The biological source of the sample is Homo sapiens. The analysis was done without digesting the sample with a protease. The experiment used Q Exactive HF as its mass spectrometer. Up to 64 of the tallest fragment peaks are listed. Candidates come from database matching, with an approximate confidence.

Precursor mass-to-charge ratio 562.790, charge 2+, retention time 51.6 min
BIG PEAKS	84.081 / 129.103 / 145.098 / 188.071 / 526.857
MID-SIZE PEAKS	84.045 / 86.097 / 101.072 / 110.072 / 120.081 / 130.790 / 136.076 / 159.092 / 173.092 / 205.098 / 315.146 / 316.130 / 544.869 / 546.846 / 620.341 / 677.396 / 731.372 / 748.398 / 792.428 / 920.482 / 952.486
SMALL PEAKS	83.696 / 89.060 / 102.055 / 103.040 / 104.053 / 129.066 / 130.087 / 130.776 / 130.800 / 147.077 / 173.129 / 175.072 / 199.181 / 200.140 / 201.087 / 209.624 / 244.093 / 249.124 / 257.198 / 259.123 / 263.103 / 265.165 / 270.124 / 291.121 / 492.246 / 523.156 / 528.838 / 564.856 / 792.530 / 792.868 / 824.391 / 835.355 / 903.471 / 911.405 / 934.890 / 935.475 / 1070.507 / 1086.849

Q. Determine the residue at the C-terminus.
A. W (tryptophan).

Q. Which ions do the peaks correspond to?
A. 205.10 = y(1) +W | 824.39 = y(6) | 952.49 = y(7) +K | 173.09 = b(2) +TA | 677.40 = b(6) | 792.43 = b(7) +D | 920.48 = b(8) +Q | 315.15 = y(2)-H2O | 316.13 = y(2)-NH3 | 935.48 = y(7)-NH3 | 145.10 = a(2) | 492.25 = internal-KTFD | 84.05 = immonium Q-NH3 | 84.08 = immonium K-NH3 | 101.07 = immonium Q | 120.08 = immonium F | 159.09 = immonium W

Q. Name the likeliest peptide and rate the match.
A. TAKKTFDQW
Certainty: almost certain

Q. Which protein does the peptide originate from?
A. Dynamin-like GTPase OPA1, mitochondrial (OPA1, O60313), residues 114 to 122.

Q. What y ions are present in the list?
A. y1, y6 and y7.

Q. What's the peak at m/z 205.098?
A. The m/z 205.098 peak is y(1), meaning the last residue (W), charge 1+.

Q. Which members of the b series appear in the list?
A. b2, b6, b7 and b8.